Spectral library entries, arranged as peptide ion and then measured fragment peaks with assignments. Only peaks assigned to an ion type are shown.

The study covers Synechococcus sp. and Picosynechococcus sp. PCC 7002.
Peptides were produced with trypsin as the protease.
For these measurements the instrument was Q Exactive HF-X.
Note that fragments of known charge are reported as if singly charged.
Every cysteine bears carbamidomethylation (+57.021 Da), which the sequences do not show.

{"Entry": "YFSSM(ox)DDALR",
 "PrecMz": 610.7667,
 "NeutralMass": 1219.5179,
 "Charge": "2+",
 "ions": [[283.143,100,"a(2)+"],[311.139,15,"b(2)+"],[359.239,22,"y(3)+"],[474.266,19,"y(4)+"],[589.291,12,"y(5)+"],[736.325,9,"y(6)+"],[823.355,11,"y(7)+"],[846.392,99,"y(8)-CH4SO+"],[910.389,44,"y(8)+"],[993.463,7,"y(9)-CH4SO+"]]}
Confidence: very strong, 99%